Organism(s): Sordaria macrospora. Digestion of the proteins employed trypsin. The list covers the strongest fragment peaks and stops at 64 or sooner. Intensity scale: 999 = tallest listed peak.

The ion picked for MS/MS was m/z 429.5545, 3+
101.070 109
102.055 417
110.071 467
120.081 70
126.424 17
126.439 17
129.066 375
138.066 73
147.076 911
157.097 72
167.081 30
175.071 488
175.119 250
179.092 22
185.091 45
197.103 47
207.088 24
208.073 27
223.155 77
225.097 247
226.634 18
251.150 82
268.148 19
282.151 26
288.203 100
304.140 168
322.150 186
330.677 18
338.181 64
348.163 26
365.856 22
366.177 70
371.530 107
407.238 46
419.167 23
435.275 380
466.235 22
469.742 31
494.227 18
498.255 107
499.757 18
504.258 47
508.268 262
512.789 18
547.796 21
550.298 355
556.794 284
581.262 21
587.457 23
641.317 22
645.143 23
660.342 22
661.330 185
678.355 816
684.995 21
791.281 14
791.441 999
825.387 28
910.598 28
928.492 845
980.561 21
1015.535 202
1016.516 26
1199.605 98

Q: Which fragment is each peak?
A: y1 = 175.119, y2 = 288.203, y3 = 435.275, y4 = 550.298, y5 = 678.355, y6 = 791.441, y7 = 928.492, y8 = 1015.535, y8^2 = 508.268, y9^2 = 556.794, y9^3 = 371.530, y10 = 1199.605, b2 = 175.071, y5-H2O = 660.342, y5-NH3 = 661.330, y5-H2O^2 = 330.677, y8-NH3^2 = 499.757, y9-H2O^2 = 547.796, a2 = 147.076, internal SP-CO = 157.097, internal SP-H2O = 167.081, internal SP = 185.091, internal SH-CO = 197.103, internal SH-H2O = 207.088, internal HL-CO = 223.155, internal SH = 225.097, internal HL = 251.150, internal PSH-H2O = 304.140, internal PSH = 322.150, internal SHL = 338.181, immonium Q = 101.070, immonium H = 110.071, immonium F = 120.081

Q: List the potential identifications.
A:
- SSPSHLQDFIR (prob. 0.99)